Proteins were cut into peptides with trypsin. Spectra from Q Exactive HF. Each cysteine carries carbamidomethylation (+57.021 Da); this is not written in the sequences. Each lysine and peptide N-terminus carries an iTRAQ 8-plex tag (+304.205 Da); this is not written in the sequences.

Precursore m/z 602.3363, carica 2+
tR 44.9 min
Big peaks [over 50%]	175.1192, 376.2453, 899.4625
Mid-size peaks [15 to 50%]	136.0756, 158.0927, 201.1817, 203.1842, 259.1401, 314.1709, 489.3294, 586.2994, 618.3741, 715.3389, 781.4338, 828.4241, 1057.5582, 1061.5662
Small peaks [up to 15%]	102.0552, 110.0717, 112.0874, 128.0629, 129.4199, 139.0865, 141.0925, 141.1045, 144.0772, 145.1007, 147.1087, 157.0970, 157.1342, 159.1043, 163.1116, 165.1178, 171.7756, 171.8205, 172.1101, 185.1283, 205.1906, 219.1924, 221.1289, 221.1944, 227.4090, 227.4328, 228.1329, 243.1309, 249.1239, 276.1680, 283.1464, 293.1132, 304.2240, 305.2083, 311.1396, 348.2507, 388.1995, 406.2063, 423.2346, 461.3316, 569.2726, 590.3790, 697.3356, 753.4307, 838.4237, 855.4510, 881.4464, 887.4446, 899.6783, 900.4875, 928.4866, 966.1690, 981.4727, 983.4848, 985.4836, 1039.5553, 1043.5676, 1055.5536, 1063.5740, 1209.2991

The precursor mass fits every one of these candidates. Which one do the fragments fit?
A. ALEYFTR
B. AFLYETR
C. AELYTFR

A; ALEYFTR. The number of matched b and y ions is 10 for A, 4 for B and 7 for C.

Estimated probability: 99%
Ion assignments: 102.06 immonium E; 112.09 immonium R-NH3; 136.08 immonium Y; 158.09 y1-NH3; 175.12 y1; 221.13 internal FT-CO; 249.12 internal FT; 259.14 y2-NH3; 276.17 y2; 293.11 internal EY; 311.14 internal YF; 348.25 a1; 376.25 b1; 406.21 y3-NH3; 423.23 y3; 461.33 a2; 489.33 b2; 569.27 y4-NH3; 586.30 y4; 590.38 a3; 618.37 b3; 697.34 y5-H2O; 715.34 y5; 781.43 b4; 828.42 y6